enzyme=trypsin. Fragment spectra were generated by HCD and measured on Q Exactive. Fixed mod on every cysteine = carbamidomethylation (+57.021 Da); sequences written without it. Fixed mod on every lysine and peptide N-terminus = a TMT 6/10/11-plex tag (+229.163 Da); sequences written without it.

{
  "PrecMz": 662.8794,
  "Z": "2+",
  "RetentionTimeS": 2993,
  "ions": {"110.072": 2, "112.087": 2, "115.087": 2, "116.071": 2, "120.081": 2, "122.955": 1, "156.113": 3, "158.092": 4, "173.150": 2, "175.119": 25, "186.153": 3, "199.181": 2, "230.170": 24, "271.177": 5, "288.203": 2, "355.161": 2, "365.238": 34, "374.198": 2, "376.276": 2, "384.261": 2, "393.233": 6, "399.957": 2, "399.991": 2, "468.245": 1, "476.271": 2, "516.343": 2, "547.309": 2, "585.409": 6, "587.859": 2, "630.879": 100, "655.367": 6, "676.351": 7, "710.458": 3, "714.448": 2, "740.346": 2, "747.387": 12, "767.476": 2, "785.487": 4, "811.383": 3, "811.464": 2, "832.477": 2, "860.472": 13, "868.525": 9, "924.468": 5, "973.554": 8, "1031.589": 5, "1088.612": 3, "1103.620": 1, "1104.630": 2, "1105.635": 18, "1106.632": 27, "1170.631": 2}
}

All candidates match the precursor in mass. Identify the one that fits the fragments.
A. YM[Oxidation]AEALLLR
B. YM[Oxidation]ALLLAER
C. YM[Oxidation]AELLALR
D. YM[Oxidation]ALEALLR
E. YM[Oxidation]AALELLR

YM[Oxidation]AEALLLR, listed as A. Matching the b and y ions to the spectrum gives 9 for A, 4 for B, 7 for C, 6 for D and 6 for E.

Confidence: 99%
Fragment annotation: {"y1": 175.12, "y2": 288.20, "y5": 585.41, "y6": 714.45, "y7": 785.49, "b1": 393.23, "b4": 740.35, "b5": 811.38, "b6": 924.47, "y1-17": 158.09, "y2-17": 271.18, "y3-17": 384.26, "y7-18": 767.48, "y8-64": 868.53, "b2-64": 476.27, "b3-64": 547.31, "b4-64": 676.35, "b5-64": 747.39, "b6-64": 860.47, "b7-64": 973.55, "a1": 365.24, "p-64^2": 630.88, "immonium R-17": 112.09, "cleaved tag": 230.17}